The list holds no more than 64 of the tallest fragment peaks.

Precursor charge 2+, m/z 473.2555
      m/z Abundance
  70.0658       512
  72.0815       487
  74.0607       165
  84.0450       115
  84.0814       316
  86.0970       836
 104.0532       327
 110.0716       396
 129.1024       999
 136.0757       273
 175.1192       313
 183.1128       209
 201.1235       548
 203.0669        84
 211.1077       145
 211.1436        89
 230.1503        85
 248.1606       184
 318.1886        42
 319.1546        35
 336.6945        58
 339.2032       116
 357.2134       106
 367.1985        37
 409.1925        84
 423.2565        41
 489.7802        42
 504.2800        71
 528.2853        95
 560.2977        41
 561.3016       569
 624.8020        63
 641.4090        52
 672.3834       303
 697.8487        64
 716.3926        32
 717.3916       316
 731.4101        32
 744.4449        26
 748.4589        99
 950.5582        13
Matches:
  EVGVGFATR(+10.01) (0.99)
Chemical formula: C35[13C]6H66N8[15N]4O13; Monoisotopic mass: 944.4955 Da; Error: +1.0 ppm; Explained intensity: 32%; Bonds covered: 4 of 8; Protein: Fatty acid-binding protein, adipocyte (Fabp4, P04117); Measured neutral mass: 944.496 Da; Stretches of unproven order: E1-V2, G3-V4, A7-R9
Assignments:
- 72.08: immonium V
- 74.06: immonium T
- 84.05: immonium E-H2O
- 201.12: a(2)
- 211.11: b(2)-H2O
- 339.20: y(3)-H2O
- 357.21: y(3)
- 367.20: b(4)-H2O
- 504.28: y(4)
- 561.30: y(5)
- 717.39: y(7)

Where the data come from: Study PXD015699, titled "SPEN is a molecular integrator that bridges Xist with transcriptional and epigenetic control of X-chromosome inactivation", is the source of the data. The sample originates from Mus musculus. Experimental condition: material: nuclear extract; extract: GFP-trap immunoprecipitate. Proteolysis: trypsin. Run on Q Exactive HF-X, fragmented with HCD.